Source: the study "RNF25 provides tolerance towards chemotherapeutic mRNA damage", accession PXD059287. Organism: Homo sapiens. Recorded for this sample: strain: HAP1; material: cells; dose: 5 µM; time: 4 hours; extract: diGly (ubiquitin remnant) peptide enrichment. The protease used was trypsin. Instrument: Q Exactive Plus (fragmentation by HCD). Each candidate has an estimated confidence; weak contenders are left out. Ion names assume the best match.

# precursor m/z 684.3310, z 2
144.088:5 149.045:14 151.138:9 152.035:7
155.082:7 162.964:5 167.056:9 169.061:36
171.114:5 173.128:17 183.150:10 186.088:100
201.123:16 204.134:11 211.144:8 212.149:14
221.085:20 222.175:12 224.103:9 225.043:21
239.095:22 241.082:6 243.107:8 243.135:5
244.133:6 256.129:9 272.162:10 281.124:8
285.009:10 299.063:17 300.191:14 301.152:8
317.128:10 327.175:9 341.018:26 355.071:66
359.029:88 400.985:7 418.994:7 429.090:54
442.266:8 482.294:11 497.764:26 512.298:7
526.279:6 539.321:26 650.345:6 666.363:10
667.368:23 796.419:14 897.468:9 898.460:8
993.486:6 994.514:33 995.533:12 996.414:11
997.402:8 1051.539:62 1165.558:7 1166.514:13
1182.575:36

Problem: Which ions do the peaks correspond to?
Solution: 151.138 [y1] | 169.061 [b2-NH3] | 186.088 [b2] | 222.175 [y2] | 256.129 [int. GPT] | 317.128 [b3] | 482.294 [y4] | 497.764 [y9++] | 526.279 [y10++] | 539.321 [y5] | 650.345 [y6-NH3] | 667.368 [y6] | 796.419 [y7] | 897.468 [y8] | 994.514 [y9] | 1051.539 [y10] | 1165.558 [y11-NH3] | 1182.575 [y11]

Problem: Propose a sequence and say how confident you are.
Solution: GQMGPTEQGPYAK(+4)
Match probability: 99%

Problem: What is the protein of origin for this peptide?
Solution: Chloride channel CLIC-like protein 1 (CLCC1, Q96S66), residues 402 to 414.

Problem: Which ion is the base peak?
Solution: m/z 186.088 represents b2, namely the first 2 residues (GQ), charge 1+.

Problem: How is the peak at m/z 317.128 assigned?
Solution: m/z 317.128 = b3; the first 3 residues (GQM), charge 1+.